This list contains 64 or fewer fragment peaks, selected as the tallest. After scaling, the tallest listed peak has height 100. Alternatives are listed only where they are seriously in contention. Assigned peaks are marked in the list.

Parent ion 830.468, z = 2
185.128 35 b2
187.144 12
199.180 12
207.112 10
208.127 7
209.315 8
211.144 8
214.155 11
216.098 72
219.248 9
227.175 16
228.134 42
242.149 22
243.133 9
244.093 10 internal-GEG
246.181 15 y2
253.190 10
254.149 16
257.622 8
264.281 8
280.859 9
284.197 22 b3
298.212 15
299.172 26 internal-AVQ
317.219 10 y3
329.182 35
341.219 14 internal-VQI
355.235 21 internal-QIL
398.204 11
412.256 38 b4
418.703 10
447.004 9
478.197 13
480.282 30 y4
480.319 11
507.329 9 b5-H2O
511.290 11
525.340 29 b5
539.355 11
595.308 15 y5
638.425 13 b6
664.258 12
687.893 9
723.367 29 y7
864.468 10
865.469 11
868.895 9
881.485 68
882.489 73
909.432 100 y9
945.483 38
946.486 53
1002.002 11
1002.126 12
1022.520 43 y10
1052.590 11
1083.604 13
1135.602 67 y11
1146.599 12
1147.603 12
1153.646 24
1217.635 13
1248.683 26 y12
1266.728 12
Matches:
1) LAVQILLGEGADYAVK (99%)
Chemical formula: C76H126N18O23 | Calculated monoisotopic mass: 1658.9243 Da | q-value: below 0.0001 | Protein: TIGR01777 family protein (CT0131, Q8KG37) | Position in protein: 265-280 | Order taken from the database: L1-A2, G8-E9, G10-A11, V15-K16

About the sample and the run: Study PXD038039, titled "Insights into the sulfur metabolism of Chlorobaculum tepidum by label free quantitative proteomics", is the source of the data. Derived from Chlorobaculum tepidum TLS. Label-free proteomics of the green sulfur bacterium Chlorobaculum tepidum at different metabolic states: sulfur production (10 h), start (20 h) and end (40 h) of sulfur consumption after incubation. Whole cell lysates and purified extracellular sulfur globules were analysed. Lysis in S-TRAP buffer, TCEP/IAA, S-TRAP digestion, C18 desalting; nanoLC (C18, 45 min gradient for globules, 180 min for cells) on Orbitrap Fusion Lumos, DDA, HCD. Conditions of this sample: material: whole cell lysate; time: 20 hours post incubation. Proteins were cut into peptides with trypsin. Precursors were fragmented using HCD.